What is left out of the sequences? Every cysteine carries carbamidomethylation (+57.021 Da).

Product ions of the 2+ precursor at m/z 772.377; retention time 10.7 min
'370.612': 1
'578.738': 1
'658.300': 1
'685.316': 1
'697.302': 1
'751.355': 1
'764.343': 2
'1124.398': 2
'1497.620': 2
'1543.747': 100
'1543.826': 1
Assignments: 685.316 b15 2+, 1543.747 p
Best match: LATESGPAGEGGGRER
Est. probability: 0.60

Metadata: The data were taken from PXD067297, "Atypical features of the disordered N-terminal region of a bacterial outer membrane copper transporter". The sample analysed here came from Caulobacter vibrioides NA1000. The sample: strain: NA1000; medium: PYE. Protease: trypsin. Recorded on timsTOF Pro.